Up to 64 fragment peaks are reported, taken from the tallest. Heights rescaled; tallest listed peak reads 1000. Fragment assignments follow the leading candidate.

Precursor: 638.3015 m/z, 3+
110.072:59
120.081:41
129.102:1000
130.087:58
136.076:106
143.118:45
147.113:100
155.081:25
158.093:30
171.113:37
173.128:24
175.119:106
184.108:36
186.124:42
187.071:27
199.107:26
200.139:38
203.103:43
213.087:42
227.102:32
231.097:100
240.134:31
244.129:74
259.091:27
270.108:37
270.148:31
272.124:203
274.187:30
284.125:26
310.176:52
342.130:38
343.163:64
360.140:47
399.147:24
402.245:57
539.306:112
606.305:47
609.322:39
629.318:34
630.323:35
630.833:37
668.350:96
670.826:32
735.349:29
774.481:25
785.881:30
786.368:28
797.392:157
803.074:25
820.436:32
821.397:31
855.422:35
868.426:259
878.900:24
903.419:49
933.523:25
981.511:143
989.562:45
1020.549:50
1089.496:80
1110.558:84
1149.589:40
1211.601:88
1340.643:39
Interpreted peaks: y1 +R at 175.12, y2 +V at 274.19, y3 +Q at 402.25, y4 +H at 539.31, y5 +E at 668.35, y6 +E at 797.39, y7 +A at 868.43, y8 +L at 981.51, y9 +E at 1110.56, y10 +T at 1211.60, y10^2+ at 606.31, y11 +E at 1340.64, y11^2+ at 670.83, y12^2+ +E at 735.35, y14^2+ +AT at 821.40, y15^2+ +D at 878.90, b2 +(+57.02)-VD at 272.12, b3 +A at 343.16, y1-NH3 at 158.09, a1 at 129.10, a2 at 244.13, int DA at 187.07, int TE-CO at 203.10, int TE-H2O at 213.09, int TE at 231.10, int EE at 259.09, int TEE-H2O at 342.13, int TEE at 360.14, immonium H at 110.07
Sequences that fit:
#1 (+57.02)-VDATEETELAEEHQVR | 0.80
#2 none of these | 0.20
Precursor neutral mass: 1911.883 Da

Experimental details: Species sampled: Tenebrio molitor. Sample conditions: material: ovary; time: 1 days post-eclosion. The digest was prepared with trypsin. The fragmentation method was HCD, and the measurements were made on Q Exactive HF.